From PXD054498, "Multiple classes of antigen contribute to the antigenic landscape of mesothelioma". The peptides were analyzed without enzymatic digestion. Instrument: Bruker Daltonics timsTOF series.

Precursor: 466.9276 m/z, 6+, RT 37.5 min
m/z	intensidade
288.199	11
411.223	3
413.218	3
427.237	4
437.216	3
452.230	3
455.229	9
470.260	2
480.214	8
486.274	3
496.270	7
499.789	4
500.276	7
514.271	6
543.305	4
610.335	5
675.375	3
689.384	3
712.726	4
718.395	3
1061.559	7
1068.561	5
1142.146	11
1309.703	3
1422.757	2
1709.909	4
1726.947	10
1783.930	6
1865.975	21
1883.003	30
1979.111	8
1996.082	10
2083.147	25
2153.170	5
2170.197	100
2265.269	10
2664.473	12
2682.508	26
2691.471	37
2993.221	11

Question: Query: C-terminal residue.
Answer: Residue: arginine (R).

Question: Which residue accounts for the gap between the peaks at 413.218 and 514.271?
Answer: Gap of 101.053 observed, consistent with residue mass 101.048 for threonine (T).

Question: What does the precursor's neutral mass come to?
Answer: 2795.522 Da, found by subtracting 1.00728 from the m/z and multiplying the difference by 6.

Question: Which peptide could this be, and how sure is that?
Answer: NARATLSSIRHMIRKNKYRPDLR (prob. 0.99)

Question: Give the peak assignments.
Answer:
y2	288.199
b4	413.218
a5	486.274
b5-H2O	496.270
y4	500.276
b5	514.271
b6-NH3	610.335
y8	1061.559
y18++	1142.146
y13-NH3	1709.909
y13	1726.947
y14-NH3	1865.975
y14	1883.003
y15-NH3	1979.111
y15	1996.082
y16	2083.147
y17-NH3	2153.170
y17	2170.197
y18-H2O	2265.269
y22-H2O	2664.473
y22	2682.508

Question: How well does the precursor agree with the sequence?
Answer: The calculated m/z equals 466.9334; accordingly, the error equals -12.4 ppm.